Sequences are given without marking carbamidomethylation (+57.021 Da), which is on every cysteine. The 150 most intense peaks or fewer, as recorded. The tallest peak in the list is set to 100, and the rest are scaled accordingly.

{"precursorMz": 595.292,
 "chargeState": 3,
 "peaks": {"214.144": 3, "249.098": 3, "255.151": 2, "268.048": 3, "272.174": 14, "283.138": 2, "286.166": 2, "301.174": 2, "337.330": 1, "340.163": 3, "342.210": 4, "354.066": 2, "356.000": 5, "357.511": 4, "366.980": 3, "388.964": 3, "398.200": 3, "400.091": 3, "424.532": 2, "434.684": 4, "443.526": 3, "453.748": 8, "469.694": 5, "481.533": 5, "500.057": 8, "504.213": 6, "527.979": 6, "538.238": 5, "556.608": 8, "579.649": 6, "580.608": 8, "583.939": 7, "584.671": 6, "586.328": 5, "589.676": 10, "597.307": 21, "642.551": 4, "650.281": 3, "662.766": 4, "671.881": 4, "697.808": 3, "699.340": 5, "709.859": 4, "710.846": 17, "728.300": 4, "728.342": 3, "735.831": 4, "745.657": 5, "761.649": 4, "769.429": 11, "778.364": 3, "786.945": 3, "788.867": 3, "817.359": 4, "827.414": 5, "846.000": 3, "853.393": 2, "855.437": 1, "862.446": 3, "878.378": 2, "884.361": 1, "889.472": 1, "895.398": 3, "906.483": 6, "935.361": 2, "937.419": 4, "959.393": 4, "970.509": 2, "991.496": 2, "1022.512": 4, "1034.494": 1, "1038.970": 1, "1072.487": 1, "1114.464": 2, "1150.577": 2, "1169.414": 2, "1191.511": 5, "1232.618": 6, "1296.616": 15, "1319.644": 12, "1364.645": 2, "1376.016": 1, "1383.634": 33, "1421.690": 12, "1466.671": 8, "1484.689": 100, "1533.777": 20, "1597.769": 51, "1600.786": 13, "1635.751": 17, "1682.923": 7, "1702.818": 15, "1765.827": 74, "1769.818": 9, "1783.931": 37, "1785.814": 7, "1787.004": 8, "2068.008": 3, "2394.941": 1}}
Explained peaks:
y7+: 769.429
y8+ +H: 906.483
y8++: 453.748
y11+ +M(+15.99)QD: 1296.616
y12+ +S: 1383.634
y13+ +T: 1484.689
y14+ +L: 1597.769
b7+: 878.378
y8-NH3+: 889.472
y11-CH4SO+: 1232.618
y12-CH4SO+: 1319.644
y13-H2O+: 1466.671
y14-CH4SO+: 1533.777
b6-CH4SO+: 699.340
a2+: 272.174
int(PQG): 283.138
Likeliest peptide: WLTSM(+15.99)QDHSRPPQGK (0.90)
Modifications: oxidation on M5
Formula: C76H118N24O24S
Calculated mass: 1782.8472 Da
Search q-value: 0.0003
Protein: Gem-associated protein 5 (Gemin5, Q8BX17)
Taxon: Mus musculus
Measured neutral mass: 1782.854 Da

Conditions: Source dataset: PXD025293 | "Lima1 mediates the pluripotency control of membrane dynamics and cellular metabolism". The sample material stems from Mus musculus. Proximity-biotinylated lysates (1 mg) digested with LysC/trypsin; biotinylated peptides enriched with anti-biotin antibody beads; C18 Stage tips; nanoElute C18 90 min gradient; timsTOF Pro positive mode PASEF. Recorded for this sample: treatment: proximity-dependent biotinylation of Lima1 interactors; extract: anti-biotin antibody enrichment of biotinylated peptides. The digestion used trypsin. Spectra from timsTOF Pro. Charge deconvolution was applied to those fragments whose charge was readable.